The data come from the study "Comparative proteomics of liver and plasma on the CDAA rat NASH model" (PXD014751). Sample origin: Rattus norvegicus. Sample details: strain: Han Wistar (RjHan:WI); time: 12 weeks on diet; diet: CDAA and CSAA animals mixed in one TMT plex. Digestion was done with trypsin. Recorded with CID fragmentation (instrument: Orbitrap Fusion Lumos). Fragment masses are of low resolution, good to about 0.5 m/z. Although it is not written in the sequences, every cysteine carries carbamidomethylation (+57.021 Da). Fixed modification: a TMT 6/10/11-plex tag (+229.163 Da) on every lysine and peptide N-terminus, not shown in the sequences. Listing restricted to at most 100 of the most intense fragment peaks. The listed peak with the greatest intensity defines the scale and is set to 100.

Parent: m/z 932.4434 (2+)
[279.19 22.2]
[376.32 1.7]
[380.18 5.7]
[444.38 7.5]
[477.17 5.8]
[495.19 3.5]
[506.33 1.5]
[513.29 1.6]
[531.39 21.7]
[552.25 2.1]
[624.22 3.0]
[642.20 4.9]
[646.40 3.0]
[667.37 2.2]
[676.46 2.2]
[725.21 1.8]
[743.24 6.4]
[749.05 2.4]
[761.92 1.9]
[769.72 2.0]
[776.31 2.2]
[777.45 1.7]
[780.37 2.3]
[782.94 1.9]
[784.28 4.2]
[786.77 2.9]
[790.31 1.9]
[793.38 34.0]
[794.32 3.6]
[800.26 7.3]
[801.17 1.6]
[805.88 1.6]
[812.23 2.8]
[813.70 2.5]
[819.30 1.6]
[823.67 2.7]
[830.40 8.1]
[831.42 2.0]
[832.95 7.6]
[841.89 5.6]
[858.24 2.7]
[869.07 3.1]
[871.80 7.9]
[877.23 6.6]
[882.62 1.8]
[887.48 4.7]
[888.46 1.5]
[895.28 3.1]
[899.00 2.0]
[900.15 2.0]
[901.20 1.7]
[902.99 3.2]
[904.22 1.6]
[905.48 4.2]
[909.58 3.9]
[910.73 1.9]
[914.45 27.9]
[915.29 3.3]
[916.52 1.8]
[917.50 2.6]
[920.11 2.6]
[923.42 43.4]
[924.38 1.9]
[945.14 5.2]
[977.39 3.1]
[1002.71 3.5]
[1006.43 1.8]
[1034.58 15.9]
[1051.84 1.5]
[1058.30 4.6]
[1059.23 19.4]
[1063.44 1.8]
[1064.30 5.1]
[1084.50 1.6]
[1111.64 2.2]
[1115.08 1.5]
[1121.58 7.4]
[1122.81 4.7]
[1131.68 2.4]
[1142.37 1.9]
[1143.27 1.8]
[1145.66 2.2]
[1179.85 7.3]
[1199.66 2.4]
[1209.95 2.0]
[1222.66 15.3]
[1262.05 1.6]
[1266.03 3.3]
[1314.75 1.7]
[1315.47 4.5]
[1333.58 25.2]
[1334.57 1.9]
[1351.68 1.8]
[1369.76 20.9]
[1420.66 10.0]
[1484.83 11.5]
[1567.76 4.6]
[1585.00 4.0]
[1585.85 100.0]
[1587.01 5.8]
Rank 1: TLSPGDSFSTFDTPY, 0.99
Modified residues: only the fixed ones
Calculated monoisotopic mass: 1862.8777 Da
Protein: Omega-amidase NIT2 (Nit2, Q497B0)
Location: 131-145
Species: Rattus norvegicus
Observed mass: 1862.872 Da
Residues the ladder does not order: T1-L2, P4-S7, P14-Y15
Identified fragments:
279.19 y_2+
380.18 y_3+
444.38 b_2+
477.17 y_4-H2O+
495.19 y_4+
531.39 b_3+
624.22 y_5-H2O+
642.20 y_5+
667.37 b_5-H2O+
743.24 y_6+
830.40 y_7+
831.42 y_7+ 13C
887.48 b_7+
888.46 b_7+ 13C
923.42 parent-H2O++
977.39 y_8+
1034.58 b_8+
1121.58 b_9+
1222.66 b_10+
1333.58 y_12+
1334.57 y_12+ 13C
1369.76 b_11+
1420.66 y_13+
1484.83 b_12+
1567.76 b_13-H2O+
1585.85 b_13+
1587.01 b_13+ 13C